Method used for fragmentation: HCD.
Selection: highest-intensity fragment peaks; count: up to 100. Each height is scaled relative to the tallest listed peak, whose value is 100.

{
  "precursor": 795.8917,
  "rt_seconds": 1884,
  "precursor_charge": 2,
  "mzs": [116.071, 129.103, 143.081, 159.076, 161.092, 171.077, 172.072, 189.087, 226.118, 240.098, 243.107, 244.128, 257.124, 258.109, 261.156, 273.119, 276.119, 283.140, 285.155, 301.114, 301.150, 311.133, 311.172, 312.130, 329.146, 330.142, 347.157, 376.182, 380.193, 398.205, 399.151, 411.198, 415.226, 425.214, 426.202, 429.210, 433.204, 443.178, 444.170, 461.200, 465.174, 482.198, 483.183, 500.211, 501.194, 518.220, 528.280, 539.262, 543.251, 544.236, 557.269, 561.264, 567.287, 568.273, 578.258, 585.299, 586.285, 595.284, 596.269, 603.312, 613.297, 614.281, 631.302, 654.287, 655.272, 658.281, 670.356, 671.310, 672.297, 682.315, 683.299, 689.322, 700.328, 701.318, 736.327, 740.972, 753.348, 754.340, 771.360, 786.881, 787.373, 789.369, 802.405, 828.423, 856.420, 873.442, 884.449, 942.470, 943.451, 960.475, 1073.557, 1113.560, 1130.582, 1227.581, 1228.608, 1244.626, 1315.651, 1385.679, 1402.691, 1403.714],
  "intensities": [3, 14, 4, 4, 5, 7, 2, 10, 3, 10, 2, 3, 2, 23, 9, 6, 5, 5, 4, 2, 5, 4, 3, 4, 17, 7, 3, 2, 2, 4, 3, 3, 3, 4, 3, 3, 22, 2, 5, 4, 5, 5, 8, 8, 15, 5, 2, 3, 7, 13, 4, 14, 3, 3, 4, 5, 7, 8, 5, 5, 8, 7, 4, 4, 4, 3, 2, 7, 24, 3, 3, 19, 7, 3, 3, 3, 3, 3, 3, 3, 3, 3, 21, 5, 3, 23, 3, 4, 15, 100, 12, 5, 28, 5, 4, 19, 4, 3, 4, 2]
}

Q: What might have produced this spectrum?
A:
#1 STSANGISAIQQGDKN | 0.99

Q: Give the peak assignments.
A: 159.076 int SA, 161.092 a(2), 171.077 b(2)-H2O, 172.072 int NG, 189.087 b(2), 243.107 int ANG, 244.128 y(2)-NH3, 257.124 int QQ, 258.109 b(3)-H2O, 261.156 y(2), 273.119 int SAN, 276.119 b(3), 285.155 int NGI, 301.114 int QGD, 301.150 int GDK, 329.146 b(4)-H2O, 330.142 int SANG, 347.157 b(4), 376.182 y(3), 429.210 int QGDK, 433.204 y(4), 444.170 b(5)-NH3, 461.200 b(5), 500.211 b(6)-H2O, 501.194 b(6)-NH3, 518.220 b(6), 528.280 y(10)-H2O++, 543.251 y(5)-H2O, 544.236 y(5)-NH3, 561.264 y(5), 603.312 a(7), 613.297 b(7)-H2O, 614.281 b(7)-NH3, 631.302 b(7), 671.310 y(6)-H2O, 672.297 y(6)-NH3, 689.322 y(6), 700.328 b(8)-H2O, 771.360 b(9)-H2O, 786.881 precursor-H2O++, 787.373 precursor-NH3++, 789.369 b(9), 802.405 y(7), 856.420 y(8)-NH3, 873.442 y(8), 884.449 b(10)-H2O, 942.470 y(9)-H2O, 943.451 y(9)-NH3, 960.475 y(9), 1073.557 y(10), 1113.560 y(11)-NH3, 1130.582 y(11), 1244.626 y(12), 1315.651 y(13), 1402.691 y(14)

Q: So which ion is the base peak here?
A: The peak at m/z 960.475 is assigned to y(9), which represents the last 9 residues (SAIQQGDKN), charge 1+.